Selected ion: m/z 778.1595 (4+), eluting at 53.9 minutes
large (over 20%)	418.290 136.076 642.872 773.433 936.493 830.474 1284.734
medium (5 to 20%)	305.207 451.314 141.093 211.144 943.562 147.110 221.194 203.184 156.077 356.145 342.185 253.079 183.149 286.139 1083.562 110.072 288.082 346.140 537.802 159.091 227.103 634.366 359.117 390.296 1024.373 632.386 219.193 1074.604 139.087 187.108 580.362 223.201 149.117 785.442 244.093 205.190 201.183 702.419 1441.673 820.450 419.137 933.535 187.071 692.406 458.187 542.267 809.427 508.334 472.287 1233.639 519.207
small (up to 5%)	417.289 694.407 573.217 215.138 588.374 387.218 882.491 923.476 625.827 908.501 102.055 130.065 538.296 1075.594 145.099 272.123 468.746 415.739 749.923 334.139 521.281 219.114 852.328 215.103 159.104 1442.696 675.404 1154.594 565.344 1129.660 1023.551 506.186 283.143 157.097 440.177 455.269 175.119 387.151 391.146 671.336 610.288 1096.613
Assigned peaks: 102.055 immonium E, 110.072 immonium H, 136.076 immonium Y, 156.077 y(1), 183.149 int(PL-CO), 187.071 int(AD), 187.108 int(DV-CO), 211.144 int(PL), 215.103 int(DV), 219.114 int(FA), 227.103 int(PE), 244.093 int(ADG), 272.123 int(GDV), 286.139 int(DVA), 288.082 int(DGD), 334.139 int(FAD), 342.185 int(PLM), 356.145 int(PEE), 359.117 int(ADGD), 387.151 int(DGDV), 390.296 a(1), 415.739 y(5)^2+, 418.290 b(1), 440.177 int(EYF), 455.269 int(PLMI), 472.287 y(6)^2+, 519.207 int(PEEY), 537.802 y(7)^2+, 588.374 y(2), 634.366 y(9)-NH3^2+, 642.872 y(9)^2+, 675.404 int(GANK(+304.21)), 692.406 y(10)^2+, 702.419 y(3), 749.923 y(11)^2+, 773.433 b(4), 785.442 y(12)^2+, 830.474 y(5), 908.501 a(5), 936.493 b(5), 943.562 y(6), 1074.604 y(7), 1083.562 b(6), 1154.594 b(7), 1284.734 y(9), 1441.673 b(10)
Candidates:
1) (+304.21)-LPEEYFADGDVADVPLMIGANK(+304.21)H [secure]
PTMs: an iTRAQ 8-plex tag on the N-terminus and an iTRAQ 8-plex tag on K22; Elemental formula: C126[13C]14H217N33[15N]2O42S; Calculated mass: 3108.6051 Da; Protein: Carboxylic ester hydrolase (C7M84_017162, A0A423SL50); Position in protein: 159-181; Measured neutral mass: 3108.609 Da; Termini: one end was not made by the enzyme; Order not fixed by the main ion series: P2-E4, D8-D10, P15-L16, G19-A20

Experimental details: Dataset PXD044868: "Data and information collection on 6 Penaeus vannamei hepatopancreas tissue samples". Taxon: Penaeus vannamei. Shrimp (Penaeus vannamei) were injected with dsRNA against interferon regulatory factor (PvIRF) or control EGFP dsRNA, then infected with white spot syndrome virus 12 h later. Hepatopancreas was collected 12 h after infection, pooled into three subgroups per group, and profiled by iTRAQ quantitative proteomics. Sample details: material: hepatopancreas; treatment: white spot syndrome virus infection; time: 12 h post infection. Protease for the digest: trypsin. The data come from Q Exactive HF.